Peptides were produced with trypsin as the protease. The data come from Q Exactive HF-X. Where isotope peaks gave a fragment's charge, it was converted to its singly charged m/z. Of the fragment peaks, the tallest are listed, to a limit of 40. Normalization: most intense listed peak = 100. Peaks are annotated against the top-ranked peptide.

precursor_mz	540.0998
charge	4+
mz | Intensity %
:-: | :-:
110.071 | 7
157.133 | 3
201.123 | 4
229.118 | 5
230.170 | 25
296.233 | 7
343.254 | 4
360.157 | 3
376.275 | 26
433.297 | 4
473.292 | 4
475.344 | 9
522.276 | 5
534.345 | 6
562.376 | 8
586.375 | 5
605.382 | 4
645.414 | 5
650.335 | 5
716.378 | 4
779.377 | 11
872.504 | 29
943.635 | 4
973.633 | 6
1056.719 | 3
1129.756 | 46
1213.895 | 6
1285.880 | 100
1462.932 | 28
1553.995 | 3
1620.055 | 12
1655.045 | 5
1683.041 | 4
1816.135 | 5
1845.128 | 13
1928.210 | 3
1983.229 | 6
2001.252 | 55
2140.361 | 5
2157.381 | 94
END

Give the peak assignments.
y1: 376.275
y2: 475.344
y6: 872.504
b1: 343.254
b5: 1285.880
b8: 1553.995
b9: 1683.041
y3-H2O: 586.375
a9: 1655.045
parent: 2157.381
int LK(+229.16)K(+229.16)D: 943.635
intact tag: 230.170

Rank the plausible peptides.
(+229.16)-LLK(+229.16)K(+229.16)DPGNEVK(+229.16) (99%)

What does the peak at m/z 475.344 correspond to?
The peak at m/z 475.344 is assigned to y2, which represents the last 2 residues (VK), charge 1+.

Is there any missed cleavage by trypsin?
2, namely after K3 and K4.

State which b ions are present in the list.
b1, b5, b8 and b9.